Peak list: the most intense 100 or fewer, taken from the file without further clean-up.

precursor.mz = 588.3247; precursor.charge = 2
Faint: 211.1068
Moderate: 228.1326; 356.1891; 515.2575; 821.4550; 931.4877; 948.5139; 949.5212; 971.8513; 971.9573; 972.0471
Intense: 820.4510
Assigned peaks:
  820.4510 y7
  931.4877 y8-NH3
  821.4550 y7 isotope
  949.5212 y8 isotope
  948.5139 y8
  228.1326 b2
  356.1891 b3
  211.1068 b2-NH3
Match: INQGFDLLQK (toss-up, 60%)
Observed mass: 1174.635 Da

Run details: In terms of species, the sample is from Spironucleus salmonicida. Conditions of this sample: extract: native anti-HA co-immunoprecipitation eluate. Proteins were cut into peptides with trypsin. Acquisition was done on Orbitrap Fusion Lumos.